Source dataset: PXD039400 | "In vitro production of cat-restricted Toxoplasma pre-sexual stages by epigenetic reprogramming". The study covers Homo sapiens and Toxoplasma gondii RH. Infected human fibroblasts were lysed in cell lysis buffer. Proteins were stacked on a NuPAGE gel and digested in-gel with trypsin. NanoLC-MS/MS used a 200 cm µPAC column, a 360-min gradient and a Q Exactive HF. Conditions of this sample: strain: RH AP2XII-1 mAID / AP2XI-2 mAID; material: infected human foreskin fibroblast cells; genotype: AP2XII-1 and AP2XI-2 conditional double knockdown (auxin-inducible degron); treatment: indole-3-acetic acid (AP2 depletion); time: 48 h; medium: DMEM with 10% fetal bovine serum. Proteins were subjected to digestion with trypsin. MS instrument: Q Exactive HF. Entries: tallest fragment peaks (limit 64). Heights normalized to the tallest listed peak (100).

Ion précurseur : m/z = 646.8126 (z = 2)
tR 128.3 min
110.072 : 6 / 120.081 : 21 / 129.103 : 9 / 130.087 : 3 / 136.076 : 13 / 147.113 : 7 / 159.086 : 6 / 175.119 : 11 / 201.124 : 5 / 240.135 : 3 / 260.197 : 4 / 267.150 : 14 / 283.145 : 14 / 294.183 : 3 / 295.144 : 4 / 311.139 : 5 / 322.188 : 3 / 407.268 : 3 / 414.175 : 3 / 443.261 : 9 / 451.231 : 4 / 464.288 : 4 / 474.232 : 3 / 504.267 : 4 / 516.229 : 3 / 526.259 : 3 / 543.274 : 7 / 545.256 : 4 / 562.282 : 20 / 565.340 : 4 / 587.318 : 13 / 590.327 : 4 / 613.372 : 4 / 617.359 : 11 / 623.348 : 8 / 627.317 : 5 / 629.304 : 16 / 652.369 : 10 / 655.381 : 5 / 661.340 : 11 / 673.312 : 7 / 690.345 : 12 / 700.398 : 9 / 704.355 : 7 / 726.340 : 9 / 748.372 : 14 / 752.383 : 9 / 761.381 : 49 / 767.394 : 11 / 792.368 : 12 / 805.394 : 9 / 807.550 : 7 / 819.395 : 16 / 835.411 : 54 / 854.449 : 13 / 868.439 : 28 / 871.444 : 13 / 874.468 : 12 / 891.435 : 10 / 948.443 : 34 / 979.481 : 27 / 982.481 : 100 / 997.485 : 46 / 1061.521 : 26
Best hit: FYFSSVC[+57.0215]LNR, probability 0.95
Elemental formula: C59H85N15O16S
Monoisotopic mass: 1291.6019 Da
Precursor mass error: +6.7 ppm
Share of listed intensity explained: 32%
Bonds covered: 6 of 9
Source protein: Pre-RNA processing PIH1/Nop17 protein (BN1205_076800, A0A0F7UX03)
Order taken from the database: F1-Y2, C7-N9
Fragment ions:
175.119	y1
562.282	y4
661.340	y5
748.372	y6
835.411	y7
982.481	y8
311.139	b2
545.256	y4-NH3
283.145	a2
120.081	immonium F
136.076	immonium Y
Probable co-eluting peptide: FFETDSTGFLK (2+), giving y1 147.113, y2 260.197, b2 295.144, y3 407.268, y4 464.288, y5 565.340, y6 652.369, y7 767.394, y8 868.439, y9 997.485